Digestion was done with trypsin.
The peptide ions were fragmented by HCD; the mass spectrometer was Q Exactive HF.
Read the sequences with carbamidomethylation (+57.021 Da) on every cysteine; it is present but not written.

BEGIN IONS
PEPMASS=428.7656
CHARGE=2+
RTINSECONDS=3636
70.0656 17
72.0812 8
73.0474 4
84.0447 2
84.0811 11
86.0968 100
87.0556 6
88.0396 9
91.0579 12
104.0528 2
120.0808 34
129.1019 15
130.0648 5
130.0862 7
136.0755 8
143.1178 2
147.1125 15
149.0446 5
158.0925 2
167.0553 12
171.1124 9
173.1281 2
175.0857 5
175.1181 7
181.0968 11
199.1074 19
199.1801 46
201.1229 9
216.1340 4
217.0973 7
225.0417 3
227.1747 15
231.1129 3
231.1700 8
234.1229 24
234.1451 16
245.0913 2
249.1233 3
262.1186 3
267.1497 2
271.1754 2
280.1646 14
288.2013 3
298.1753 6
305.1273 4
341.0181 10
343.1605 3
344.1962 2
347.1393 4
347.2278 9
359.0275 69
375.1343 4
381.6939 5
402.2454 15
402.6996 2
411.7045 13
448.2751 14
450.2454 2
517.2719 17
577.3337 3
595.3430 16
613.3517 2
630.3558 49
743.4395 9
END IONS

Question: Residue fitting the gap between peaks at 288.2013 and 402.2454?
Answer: The observed gap, 114.0441, agrees with the residue mass of asparagine (N), 114.0429.

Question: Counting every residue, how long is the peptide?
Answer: The peptide is 7 residues long.

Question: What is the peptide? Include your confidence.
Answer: LLLDNLR
How sure: 95%
Alternative assignments: ILIDNIR - 5%

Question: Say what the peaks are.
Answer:
- 86.10: imm(L/I)
- 87.06: imm(N)
- 88.04: imm(D)
- 158.09: y1-NH3
- 175.12: y1
- 199.18: a2
- 227.17: b2
- 271.18: y2-NH3
- 288.20: y2
- 343.16: LDN internal
- 402.25: y3
- 517.27: y4
- 630.36: y5
- 743.44: y6

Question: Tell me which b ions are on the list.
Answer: b2.